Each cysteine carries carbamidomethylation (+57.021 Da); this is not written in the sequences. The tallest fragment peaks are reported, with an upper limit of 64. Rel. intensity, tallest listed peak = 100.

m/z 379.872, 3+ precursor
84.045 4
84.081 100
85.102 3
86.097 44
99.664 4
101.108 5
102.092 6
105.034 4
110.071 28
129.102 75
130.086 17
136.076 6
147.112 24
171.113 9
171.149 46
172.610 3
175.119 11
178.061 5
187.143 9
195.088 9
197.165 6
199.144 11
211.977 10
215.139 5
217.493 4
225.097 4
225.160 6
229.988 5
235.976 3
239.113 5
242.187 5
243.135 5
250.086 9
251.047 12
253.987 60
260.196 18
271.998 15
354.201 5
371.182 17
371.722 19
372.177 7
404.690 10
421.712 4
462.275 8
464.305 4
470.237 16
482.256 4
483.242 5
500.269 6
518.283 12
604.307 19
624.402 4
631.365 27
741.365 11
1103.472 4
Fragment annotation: 84.045 (imm(E-H2O)), 110.071 (imm(H)), 171.149 (a2), 175.119 (y1), 199.144 (b2), 371.182 (y6²⁺), 421.712 (y7²⁺), 470.237 (y8²⁺), 482.256 (b9²⁺), 604.307 (y5), 741.365 (y6)
Match: VVPTHSENVR [99%]
Chemical formula: C48H80N16O16
Calculated mass: 1136.5938 Da
Matched intensity: 22%
Bonds covered: 5 of 9
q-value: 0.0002
Organism: Arabidopsis thaliana
Measured neutral mass: 1136.594 Da

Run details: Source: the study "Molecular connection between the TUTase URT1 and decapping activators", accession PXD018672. organism=Arabidopsis thaliana. Peptides were produced with trypsin as the protease.